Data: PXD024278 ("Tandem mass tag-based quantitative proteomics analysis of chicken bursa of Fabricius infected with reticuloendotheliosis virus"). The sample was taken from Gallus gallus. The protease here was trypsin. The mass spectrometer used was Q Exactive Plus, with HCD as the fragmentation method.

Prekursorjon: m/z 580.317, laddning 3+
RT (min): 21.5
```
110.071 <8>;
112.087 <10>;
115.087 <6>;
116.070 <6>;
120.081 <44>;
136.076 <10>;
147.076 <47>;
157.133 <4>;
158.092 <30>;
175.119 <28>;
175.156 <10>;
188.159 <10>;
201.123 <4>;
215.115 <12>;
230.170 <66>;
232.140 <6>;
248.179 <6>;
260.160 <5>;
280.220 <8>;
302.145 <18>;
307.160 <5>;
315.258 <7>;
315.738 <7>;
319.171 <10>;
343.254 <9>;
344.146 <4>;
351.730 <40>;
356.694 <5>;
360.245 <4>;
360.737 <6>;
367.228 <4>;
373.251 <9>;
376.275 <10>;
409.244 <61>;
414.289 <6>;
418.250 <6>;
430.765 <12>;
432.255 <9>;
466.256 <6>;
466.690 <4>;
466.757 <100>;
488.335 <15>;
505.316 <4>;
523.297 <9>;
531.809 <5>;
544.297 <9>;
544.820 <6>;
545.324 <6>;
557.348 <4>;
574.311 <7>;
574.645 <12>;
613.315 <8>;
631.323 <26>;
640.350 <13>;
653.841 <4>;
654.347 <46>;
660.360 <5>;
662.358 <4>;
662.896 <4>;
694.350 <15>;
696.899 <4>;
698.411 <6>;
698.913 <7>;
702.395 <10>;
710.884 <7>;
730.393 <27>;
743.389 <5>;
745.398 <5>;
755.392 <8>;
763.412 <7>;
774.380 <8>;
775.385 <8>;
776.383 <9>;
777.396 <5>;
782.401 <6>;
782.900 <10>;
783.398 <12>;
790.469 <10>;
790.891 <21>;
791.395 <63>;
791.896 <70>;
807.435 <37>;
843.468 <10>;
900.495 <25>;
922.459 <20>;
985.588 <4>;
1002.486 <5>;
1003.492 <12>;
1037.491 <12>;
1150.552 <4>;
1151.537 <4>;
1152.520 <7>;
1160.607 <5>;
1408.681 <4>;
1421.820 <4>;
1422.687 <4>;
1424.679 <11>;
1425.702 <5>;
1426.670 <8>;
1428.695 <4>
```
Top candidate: [TMT6plex]-K[TMT6plex]DDDLDFISGR (99%)
Modifications: a TMT 6/10/11-plex tag on the N-terminus and a TMT 6/10/11-plex tag on K1; Calculated monoisotopic mass: 1737.9303 Da; Backbone bonds with an ion: 10 of 10; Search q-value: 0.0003; Observed mass: 1737.929 Da
Fragment annotation: y1 (175.119), y2 (232.140), y3 (319.171), y4 (432.255), y6 (694.350), y7 (807.435), y8 (922.459), y9 (1037.491), y10 (1152.520), b2^2 (351.730), b3^2 (409.244), b4^2 (466.757), b5^2 (523.297), b6 (1160.607), b7^2 (654.347), b8^2 (710.884), y1-NH3 (158.092), y2-NH3 (215.115), y3-NH3 (302.145), b9-H2O^2 (745.398), precursor-H2O^3 (574.311), precursor-NH3^3 (574.645), internal DDL (344.146), imm R-NH3 (112.087), imm F (120.081), tag ion (230.170)